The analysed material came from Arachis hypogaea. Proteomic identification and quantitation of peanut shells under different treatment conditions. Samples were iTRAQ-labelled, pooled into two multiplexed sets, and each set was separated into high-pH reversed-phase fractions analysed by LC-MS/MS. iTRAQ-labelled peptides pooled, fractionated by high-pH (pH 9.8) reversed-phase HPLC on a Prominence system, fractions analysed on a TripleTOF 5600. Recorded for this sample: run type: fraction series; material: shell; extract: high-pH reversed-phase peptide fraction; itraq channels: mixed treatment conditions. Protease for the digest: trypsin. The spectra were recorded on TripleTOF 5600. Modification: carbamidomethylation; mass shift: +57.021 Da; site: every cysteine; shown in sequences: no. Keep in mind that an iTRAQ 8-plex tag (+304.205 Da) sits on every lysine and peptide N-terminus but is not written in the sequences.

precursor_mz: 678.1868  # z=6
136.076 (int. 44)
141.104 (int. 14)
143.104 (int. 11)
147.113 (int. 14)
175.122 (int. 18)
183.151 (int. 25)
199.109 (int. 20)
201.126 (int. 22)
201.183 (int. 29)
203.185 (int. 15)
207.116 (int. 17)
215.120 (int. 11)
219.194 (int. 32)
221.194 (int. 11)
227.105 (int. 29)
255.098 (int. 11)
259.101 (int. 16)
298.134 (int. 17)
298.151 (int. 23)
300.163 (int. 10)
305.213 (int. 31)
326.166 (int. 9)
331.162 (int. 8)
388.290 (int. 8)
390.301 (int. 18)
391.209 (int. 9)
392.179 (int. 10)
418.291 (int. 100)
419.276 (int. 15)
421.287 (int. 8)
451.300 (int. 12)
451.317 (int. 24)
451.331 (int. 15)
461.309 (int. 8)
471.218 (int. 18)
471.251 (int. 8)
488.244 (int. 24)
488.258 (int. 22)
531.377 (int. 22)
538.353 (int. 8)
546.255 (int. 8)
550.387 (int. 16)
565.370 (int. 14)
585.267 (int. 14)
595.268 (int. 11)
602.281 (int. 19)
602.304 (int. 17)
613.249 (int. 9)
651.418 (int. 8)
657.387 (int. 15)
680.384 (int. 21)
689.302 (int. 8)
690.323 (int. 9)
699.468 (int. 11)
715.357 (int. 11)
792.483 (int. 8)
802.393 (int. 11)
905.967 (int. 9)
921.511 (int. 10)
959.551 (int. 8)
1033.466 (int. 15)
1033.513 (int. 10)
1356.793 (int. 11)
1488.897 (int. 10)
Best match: IFN[Deamidated]GSGKPIDNGPPILPEAYLDISGSSINPSER (confidence 0.90)
Matched intensity: 37%; Backbone bonds with an ion: 10 of 32; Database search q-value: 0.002
Marked peaks: 136.076 is Y immonium | 175.122 is y1 | 305.213 is tag ion | 326.166 is int PID | 390.301 is a1 | 392.179 is int YLD | 418.291 is b1 | 471.218 is y4-17 | 488.244 is y4 | 565.370 is b2 | 585.267 is y5-17 | 602.281 is y5 | 657.387 is b7^2 | 680.384 is b3 | 715.357 is y6 | 802.393 is y7 | 1033.466 is y10